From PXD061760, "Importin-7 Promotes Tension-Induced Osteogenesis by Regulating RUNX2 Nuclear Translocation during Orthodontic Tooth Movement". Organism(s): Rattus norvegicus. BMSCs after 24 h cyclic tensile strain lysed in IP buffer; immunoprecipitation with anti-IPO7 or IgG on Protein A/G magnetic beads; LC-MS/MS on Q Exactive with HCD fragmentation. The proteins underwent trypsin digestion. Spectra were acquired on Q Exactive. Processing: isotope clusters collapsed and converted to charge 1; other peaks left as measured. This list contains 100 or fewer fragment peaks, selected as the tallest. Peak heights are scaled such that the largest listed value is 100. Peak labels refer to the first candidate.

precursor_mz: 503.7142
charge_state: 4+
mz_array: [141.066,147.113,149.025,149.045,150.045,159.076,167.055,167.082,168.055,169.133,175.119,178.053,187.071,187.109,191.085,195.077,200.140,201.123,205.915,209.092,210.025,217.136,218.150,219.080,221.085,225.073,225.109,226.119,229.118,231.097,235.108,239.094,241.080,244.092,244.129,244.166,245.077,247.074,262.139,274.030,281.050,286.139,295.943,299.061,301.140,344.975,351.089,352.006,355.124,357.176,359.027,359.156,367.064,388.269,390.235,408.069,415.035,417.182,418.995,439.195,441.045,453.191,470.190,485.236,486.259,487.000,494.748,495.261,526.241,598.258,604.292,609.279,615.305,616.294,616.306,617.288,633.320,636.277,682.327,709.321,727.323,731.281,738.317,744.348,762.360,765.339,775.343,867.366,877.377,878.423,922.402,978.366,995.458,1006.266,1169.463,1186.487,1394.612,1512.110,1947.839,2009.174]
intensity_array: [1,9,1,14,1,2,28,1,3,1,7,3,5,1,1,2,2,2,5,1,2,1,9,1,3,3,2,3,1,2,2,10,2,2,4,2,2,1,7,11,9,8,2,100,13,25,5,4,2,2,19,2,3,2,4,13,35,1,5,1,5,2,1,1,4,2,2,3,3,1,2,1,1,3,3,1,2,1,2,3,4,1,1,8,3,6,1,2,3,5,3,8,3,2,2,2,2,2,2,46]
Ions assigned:
- 147.11: y1
- 262.14: y2
- 390.24: y3
- 633.32: y5
- 762.36: y6
- 877.38: y7
- 439.20: y7^2
- 1394.61: y11
- 219.08: b2
- 244.13: y2-H2O
- 187.11: y3-NH3^2
- 615.31: y5-H2O
- 616.29: y5-NH3
- 744.35: y6-H2O
- 682.33: b6-CH4SO
- 1186.49: b10-CH4SO
- 191.09: a2
Sequences that fit:
1. M[Oxidation]ADFHKEEMDEQDKDK, 85%
2. MADFHKEEM[Oxidation]DEQDKDK, 5%
Same sequence; the site is what is uncertain.
Modifications: oxidation on M1; Elemental formula: C82H126N22O33S2; Calculated monoisotopic mass: 2010.8299 Da; Precursor error: -1.1 ppm; Intensity explained: 10%; Bonds covered: 8 of 15; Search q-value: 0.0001; Neutral mass: 2010.828 Da; Residues the ladder does not order: M1-A2, D3-H5, K6-M9, Q12-D13